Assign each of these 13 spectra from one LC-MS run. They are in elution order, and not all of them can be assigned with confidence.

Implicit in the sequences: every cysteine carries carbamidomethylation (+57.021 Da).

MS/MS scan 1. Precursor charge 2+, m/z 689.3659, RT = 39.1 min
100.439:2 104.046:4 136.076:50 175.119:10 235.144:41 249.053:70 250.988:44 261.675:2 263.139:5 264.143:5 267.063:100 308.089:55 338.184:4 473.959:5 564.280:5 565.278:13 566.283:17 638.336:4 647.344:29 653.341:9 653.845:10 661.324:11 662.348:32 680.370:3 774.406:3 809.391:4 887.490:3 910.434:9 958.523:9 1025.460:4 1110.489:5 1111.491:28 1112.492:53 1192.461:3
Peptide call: not identified
Observed mass: 1376.717 Da

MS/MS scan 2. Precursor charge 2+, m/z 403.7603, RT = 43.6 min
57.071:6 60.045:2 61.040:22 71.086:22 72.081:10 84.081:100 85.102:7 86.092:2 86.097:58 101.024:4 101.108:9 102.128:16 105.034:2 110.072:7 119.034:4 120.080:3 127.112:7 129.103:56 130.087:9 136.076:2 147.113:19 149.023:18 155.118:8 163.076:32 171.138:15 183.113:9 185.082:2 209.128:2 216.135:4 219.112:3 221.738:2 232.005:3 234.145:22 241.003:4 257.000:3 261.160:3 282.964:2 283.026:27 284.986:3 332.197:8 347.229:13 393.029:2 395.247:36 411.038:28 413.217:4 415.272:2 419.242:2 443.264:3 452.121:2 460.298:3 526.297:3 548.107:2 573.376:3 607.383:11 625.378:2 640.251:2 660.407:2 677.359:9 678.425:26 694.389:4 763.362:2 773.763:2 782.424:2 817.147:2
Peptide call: KAFILSK, 80%; alternatively none of these, 20%
Observed mass: 805.506 Da
Fragment annotation:
* 60.045 = imm(S)
* 84.081 = imm(K-NH3)
* 86.097 = imm(L/I)
* 101.108 = a1
* 120.080 = imm(F)
* 129.103 = y1-H2O
* 130.087 = y1-NH3
* 147.113 = y1
* 183.113 = b2-NH3
* 216.135 = y2-H2O
* 234.145 = y2
* 332.197 = int. AFI
* 347.229 = y3
* 395.247 = precursor-NH3++
* 443.264 = b4-NH3
* 460.298 = b4
* 573.376 = b5
* 607.383 = y5
* 660.407 = b6
* 678.425 = y6

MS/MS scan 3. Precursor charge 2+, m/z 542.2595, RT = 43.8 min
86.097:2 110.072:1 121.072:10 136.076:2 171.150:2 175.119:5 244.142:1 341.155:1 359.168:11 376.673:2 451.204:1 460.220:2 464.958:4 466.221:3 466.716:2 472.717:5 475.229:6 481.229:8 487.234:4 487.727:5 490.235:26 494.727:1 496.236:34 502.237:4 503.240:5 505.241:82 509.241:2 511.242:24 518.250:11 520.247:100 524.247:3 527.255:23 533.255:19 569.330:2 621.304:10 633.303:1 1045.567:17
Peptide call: no confident match
Observed mass: 1082.504 Da

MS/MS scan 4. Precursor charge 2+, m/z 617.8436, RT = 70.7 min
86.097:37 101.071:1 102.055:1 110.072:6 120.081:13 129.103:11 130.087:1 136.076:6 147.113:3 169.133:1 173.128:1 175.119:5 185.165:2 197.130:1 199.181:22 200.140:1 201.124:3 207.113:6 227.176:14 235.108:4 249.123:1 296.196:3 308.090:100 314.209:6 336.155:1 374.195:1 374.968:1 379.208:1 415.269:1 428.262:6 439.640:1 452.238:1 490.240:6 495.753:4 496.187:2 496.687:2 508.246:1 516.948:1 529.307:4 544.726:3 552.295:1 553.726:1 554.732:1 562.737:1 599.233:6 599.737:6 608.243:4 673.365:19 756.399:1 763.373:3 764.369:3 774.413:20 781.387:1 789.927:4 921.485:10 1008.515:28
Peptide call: LLSFTGSTPVGR, 99%
Precursor error: +0.7 ppm
Explained intensity: 54%
From protein: aldehyde dehydrogenase (NAD(+)) (IscW_ISCW020189, B7PZG8)
Position in protein: 291-302
Organism: Ixodes scapularis
Observed mass: 1233.673 Da
Fragment annotation:
* 86.097 = imm(L/I)
* 120.081 = imm(F)
* 169.133 = int. PV-CO
* 173.128 = int. LS-CO
* 175.119 = y1
* 197.130 = int. PV
* 199.181 = a2
* 201.124 = int. LS
* 207.113 = int. SF-CO
* 227.176 = b2
* 235.108 = int. SF
* 249.123 = int. FT
* 296.196 = b3-H2O
* 314.209 = b3
* 336.155 = int. SFT
* 428.262 = y4
* 452.238 = y9-H2O++
* 495.753 = y10-H2O++
* 529.307 = y5
* 552.295 = y11-H2O++
* 673.365 = y7
* 756.399 = y8-H2O
* 774.413 = y8
* 921.485 = y9
* 1008.515 = y10

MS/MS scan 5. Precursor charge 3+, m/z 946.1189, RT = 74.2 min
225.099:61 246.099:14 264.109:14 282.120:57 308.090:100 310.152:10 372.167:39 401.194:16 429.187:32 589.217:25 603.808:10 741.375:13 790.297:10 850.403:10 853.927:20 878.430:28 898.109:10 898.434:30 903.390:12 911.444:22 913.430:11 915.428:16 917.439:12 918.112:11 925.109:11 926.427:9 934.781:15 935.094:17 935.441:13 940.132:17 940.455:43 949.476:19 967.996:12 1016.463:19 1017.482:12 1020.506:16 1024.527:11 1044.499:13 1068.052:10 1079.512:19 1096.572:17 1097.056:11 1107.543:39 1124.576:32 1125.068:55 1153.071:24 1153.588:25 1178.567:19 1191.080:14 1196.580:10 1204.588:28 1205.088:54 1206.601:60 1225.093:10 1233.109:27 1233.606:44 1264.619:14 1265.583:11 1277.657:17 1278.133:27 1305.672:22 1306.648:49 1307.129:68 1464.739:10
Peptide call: no confident match
Observed mass: 2835.335 Da

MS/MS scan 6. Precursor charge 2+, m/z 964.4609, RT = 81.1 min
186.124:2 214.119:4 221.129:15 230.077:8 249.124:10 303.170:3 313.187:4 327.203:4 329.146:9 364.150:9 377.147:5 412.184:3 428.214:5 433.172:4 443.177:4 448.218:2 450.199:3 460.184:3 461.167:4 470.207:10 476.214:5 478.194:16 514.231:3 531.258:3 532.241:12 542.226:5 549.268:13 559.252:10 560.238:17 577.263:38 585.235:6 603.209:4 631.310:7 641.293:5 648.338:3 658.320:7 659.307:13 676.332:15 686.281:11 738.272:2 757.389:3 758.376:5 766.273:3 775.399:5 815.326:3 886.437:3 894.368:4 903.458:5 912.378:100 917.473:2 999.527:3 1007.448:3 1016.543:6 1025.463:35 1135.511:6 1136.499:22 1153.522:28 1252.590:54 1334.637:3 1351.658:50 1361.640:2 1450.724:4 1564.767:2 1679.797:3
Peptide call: TFDNVVVQLPETDCYK, 99%
Precursor error: +2.0 ppm
Explained intensity: 91%
From protein: Hemelipoglycoprotein, putative (IscW_ISCW021709, B7Q406)
Position in protein: 1384-1399
Organism: Ixodes scapularis
Observed mass: 1926.907 Da
Fragment annotation:
* 186.124 = int. NV-CO
* 214.119 = int. NV
* 221.129 = a2
* 230.077 = int. DN
* 249.124 = b2
* 313.187 = int. NVV
* 327.203 = int. VVQ
* 329.146 = int. DNV
* 364.150 = b3
* 377.147 = int. FDN
* 428.214 = int. DNVV
* 443.177 = int. PETD
* 450.199 = a4
* 460.184 = b4-H2O
* 461.167 = b4-NH3
* 470.207 = y3
* 476.214 = int. FDNV
* 478.194 = b4
* 549.268 = a5
* 559.252 = b5-H2O
* 560.238 = b5-NH3
* 577.263 = b5
* 585.235 = y4
* 603.209 = int. PETDC
* 648.338 = a6
* 658.320 = b6-H2O
* 659.307 = b6-NH3
* 676.332 = b6
* 686.281 = y5
* 757.389 = b7-H2O
* 758.376 = b7-NH3
* 766.273 = int. PETDCY
* 775.399 = b7
* 815.326 = y6
* 886.437 = b8-NH3
* 894.368 = y7-H2O
* 903.458 = b8
* 912.378 = y7
* 1007.448 = y8-H2O
* 1016.543 = b9
* 1025.463 = y8
* 1135.511 = y9-H2O
* 1136.499 = y9-NH3
* 1153.522 = y9
* 1252.590 = y10
* 1334.637 = y11-NH3
* 1351.658 = y11
* 1450.724 = y12
* 1564.767 = y13
* 1679.797 = y14

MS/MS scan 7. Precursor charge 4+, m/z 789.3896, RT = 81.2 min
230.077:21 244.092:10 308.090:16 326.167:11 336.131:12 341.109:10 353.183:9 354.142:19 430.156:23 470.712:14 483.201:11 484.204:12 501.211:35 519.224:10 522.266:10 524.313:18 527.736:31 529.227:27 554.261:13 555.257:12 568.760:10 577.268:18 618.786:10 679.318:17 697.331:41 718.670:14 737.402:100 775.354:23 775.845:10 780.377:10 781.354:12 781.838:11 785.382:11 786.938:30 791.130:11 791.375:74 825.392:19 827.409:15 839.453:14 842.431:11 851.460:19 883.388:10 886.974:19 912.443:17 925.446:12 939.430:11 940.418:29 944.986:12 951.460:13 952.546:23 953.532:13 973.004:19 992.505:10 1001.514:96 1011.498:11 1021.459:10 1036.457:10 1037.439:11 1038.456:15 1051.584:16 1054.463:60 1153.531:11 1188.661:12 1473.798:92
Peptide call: ESHFPVQDNVGGDAEVPSTHVLSLDYTLK, 99%
Precursor error: +1.2 ppm
Explained intensity: 65%
From protein: Hemelipoglycoprotein, putative (IscW_ISCW021709, B7Q406)
Position in protein: 1082-1110
Organism: Ixodes scapularis
Observed mass: 3153.529 Da
Fragment annotation:
* 230.077 = int. DN
* 244.092 = int. QD
* 336.131 = b3-H2O
* 354.142 = b3
* 470.712 = b8++
* 483.201 = b4-H2O
* 501.211 = b4
* 519.224 = b9-NH3++
* 522.266 = int. PSTHV
* 524.313 = y4
* 527.736 = b9++
* 554.261 = int. PVQDN
* 568.760 = b10-NH3++
* 577.268 = b10++
* 679.318 = b6-H2O
* 697.331 = b6
* 737.402 = y13++
* 786.938 = y14++
* 825.392 = b7
* 839.453 = y7
* 851.460 = y15++
* 886.974 = y16++
* 940.418 = b8
* 952.546 = y8
* 973.004 = y18++
* 992.505 = y19-H2O++
* 1001.514 = y19++
* 1036.457 = b9-H2O
* 1037.439 = b9-NH3
* 1054.463 = b9
* 1153.531 = b10
* 1188.661 = y10
* 1473.798 = y13

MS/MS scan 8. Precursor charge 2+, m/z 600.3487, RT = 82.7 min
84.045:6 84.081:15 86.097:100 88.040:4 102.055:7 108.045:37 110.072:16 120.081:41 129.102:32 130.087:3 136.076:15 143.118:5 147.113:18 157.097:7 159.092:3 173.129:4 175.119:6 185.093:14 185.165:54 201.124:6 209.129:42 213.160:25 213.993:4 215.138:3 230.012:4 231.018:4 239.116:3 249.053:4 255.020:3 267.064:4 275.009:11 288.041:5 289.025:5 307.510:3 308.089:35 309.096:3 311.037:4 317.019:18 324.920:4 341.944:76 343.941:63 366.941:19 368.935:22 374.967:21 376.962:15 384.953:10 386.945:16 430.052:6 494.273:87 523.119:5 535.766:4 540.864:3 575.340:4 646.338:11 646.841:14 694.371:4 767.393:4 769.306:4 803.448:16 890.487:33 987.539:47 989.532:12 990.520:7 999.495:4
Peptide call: VIPSEVLDSLK, 80%; alternatively none of these, 20%
Observed mass: 1198.683 Da
Fragment annotation:
* 84.045 = imm(E-H2O)
* 84.081 = imm(K-NH3)
* 86.097 = imm(L/I)
* 88.040 = imm(D)
* 102.055 = imm(E)
* 129.102 = y1-H2O
* 130.087 = y1-NH3
* 147.113 = y1
* 185.165 = a2
* 213.160 = b2
* 494.273 = y9++
* 575.340 = y5
* 803.448 = y7
* 890.487 = y8
* 987.539 = y9

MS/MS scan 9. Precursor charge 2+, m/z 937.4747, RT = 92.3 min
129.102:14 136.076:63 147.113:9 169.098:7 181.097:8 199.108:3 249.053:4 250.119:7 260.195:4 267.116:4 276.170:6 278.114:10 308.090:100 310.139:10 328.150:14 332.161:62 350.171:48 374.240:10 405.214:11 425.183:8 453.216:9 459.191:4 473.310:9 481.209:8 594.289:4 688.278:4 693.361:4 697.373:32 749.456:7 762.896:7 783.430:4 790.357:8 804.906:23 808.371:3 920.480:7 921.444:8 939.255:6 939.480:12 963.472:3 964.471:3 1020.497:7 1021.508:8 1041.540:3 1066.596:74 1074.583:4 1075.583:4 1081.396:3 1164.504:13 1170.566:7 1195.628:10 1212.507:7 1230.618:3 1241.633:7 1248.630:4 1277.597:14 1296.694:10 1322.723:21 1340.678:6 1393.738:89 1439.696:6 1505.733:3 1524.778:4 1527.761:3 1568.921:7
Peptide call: VSYMPTEPGYYIVNLK, 99%
Precursor error: +0.9 ppm
Explained intensity: 59%
From protein: Uncharacterized protein (IscW_ISCW022060, B7QB85)
Position in protein: 294-309
Organism: Ixodes scapularis
Observed mass: 1872.935 Da
Fragment annotation:
* 129.102 = y1-H2O
* 136.076 = imm(Y)
* 147.113 = y1
* 169.098 = b2-H2O
* 181.097 = int. PT-H2O
* 199.108 = int. PT
* 260.195 = y2
* 310.139 = int. PTE-H2O
* 328.150 = int. PTE
* 332.161 = b3-H2O
* 350.171 = b3
* 374.240 = y3
* 453.216 = a4
* 459.191 = int. MPTE
* 473.310 = y4
* 481.209 = b4
* 594.289 = int. PGYYI
* 693.361 = int. PGYYIV
* 697.373 = y12++
* 749.456 = y6
* 762.896 = y13++
* 1066.596 = y9
* 1195.628 = y10
* 1296.694 = y11
* 1393.738 = y12
* 1524.778 = y13

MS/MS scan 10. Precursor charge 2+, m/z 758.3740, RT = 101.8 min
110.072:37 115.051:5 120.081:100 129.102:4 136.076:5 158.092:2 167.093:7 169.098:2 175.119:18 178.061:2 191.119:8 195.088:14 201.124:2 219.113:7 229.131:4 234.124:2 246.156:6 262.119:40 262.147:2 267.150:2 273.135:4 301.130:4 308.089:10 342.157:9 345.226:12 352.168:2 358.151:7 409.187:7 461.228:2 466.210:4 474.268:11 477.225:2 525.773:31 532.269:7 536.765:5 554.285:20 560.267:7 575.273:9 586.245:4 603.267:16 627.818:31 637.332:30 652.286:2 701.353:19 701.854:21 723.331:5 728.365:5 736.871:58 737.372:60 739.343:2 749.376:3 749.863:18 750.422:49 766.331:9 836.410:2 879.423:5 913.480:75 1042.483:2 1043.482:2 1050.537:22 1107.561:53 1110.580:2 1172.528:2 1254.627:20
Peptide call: no reliable match
Observed mass: 1514.733 Da

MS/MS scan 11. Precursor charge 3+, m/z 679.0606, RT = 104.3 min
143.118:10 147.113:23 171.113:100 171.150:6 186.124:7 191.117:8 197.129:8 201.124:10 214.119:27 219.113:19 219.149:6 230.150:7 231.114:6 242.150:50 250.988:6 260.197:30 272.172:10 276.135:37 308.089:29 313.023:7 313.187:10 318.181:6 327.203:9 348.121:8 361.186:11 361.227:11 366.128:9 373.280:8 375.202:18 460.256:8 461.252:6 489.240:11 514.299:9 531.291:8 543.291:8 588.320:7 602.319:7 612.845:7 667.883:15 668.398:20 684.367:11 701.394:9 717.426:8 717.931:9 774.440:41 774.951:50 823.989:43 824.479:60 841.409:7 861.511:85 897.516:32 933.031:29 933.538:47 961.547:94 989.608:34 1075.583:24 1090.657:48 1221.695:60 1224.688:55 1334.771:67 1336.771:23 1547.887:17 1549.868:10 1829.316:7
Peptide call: IGAFVNVLMTKPDLYLLK, 99%
Precursor error: +0.6 ppm
Explained intensity: 71%
Observed mass: 2034.160 Da
Fragment annotation:
* 143.118 = a2
* 147.113 = y1
* 171.113 = b2
* 186.124 = int. VN-CO
* 191.117 = int. AF-CO
* 214.119 = int. VN
* 219.113 = int. AF
* 230.150 = int. TK
* 242.150 = b3
* 260.197 = y2
* 276.135 = int. GAF
* 313.187 = int. VNV
* 318.181 = int. AFV
* 327.203 = int. NVL
* 361.186 = int. FVN
* 373.280 = y3
* 375.202 = int. GAFV
* 460.256 = int. FVNV
* 602.319 = b6
* 667.883 = y11++
* 684.367 = b7-NH3
* 701.394 = b7
* 717.426 = y12++
* 717.931 = y12++ iso1
* 774.440 = y13++
* 823.989 = y14++
* 861.511 = y7
* 897.516 = y15++
* 933.031 = y16++
* 933.538 = y16++ iso1
* 961.547 = y17++
* 989.608 = y8
* 1090.657 = y9
* 1221.695 = y10
* 1334.771 = y11
* 1547.887 = y13

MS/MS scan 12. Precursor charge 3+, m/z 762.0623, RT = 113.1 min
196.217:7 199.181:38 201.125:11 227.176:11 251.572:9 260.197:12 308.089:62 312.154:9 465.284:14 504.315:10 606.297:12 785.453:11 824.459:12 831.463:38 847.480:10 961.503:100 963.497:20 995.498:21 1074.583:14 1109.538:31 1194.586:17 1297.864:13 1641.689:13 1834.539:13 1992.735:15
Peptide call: unknown
Observed mass: 2283.165 Da

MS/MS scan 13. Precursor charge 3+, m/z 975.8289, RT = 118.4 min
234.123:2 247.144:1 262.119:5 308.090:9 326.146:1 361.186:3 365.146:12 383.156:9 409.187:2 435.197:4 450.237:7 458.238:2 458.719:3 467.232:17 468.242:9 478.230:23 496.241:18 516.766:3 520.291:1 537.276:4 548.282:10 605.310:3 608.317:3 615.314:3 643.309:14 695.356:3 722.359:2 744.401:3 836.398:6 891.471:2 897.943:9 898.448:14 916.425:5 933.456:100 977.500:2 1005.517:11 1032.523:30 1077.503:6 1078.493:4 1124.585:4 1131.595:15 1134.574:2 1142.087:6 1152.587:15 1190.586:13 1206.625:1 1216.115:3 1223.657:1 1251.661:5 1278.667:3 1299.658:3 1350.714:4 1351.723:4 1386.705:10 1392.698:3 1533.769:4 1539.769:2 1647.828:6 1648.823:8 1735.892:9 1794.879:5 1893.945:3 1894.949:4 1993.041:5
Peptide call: unknown
Observed mass: 2924.465 Da

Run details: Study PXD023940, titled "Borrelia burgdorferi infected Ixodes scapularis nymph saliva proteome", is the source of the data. The study identifies saliva proteins secreted by Ixodes scapularis nymph ticks, uninfected or infected with Borrelia burgdorferi, to find candidates linked to Lyme disease transmission. Saliva was collected non-invasively from unfed nymphs, from nymphs fed on rabbits every 12 h through 72 h, and from replete-fed nymphs. Each time point was analysed by LC-MS/MS in triplicate. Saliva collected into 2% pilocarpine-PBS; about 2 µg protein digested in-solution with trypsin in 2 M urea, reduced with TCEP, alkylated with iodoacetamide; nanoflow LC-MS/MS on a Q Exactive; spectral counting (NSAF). Recorded for this sample: organism: Ixodes scapularis; material: saliva. The protein sample was treated with trypsin for digestion. The peptides were measured on Q Exactive.